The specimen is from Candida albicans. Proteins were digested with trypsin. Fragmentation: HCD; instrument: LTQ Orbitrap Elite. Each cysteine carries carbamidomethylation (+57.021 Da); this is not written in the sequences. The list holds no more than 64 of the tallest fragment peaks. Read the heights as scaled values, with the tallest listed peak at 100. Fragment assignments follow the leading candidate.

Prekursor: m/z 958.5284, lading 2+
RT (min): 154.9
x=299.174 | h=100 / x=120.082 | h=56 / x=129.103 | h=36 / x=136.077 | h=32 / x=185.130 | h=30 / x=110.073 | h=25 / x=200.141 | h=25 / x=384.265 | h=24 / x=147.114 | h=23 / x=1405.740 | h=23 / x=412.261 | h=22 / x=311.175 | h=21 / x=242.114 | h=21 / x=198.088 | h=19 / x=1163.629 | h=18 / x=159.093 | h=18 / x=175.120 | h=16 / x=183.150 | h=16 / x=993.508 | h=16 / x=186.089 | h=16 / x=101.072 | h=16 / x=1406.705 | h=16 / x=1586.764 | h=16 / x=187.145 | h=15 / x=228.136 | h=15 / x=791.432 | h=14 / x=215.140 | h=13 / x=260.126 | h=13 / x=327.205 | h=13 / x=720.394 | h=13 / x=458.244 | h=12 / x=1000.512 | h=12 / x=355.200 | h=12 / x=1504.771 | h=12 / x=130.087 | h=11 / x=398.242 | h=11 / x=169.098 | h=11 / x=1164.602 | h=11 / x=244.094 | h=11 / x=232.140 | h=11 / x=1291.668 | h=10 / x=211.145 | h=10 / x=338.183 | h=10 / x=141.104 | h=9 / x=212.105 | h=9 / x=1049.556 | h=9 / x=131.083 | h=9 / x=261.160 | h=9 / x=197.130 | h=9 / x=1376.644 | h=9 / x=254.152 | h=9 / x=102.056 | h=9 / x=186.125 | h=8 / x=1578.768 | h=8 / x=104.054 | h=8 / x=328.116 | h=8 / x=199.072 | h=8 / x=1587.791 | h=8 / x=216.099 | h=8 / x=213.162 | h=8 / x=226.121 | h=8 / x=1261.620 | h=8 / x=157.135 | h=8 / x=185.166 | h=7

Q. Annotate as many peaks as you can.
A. y(1) +K = 147.114, y(6) = 720.394, y(7) +A = 791.432, y(9) +AM = 993.508, y(11) +GL = 1163.629, y(13) +GA = 1291.668, y(14) +N = 1405.740, y(15) +V = 1504.771, b(2) +IA = 185.130, b(3) +N = 299.174, b(4) +I = 412.261, y(1)-H2O = 129.103, y(1)-NH3 = 130.087, a(2) = 157.135, a(4) = 384.265, internal GAG = 186.089, internal NIV = 327.205, internal ANIV = 398.242, imm M = 104.054

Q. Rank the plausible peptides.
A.
1) IANIVNGAGLAMATMDIIK (0.99)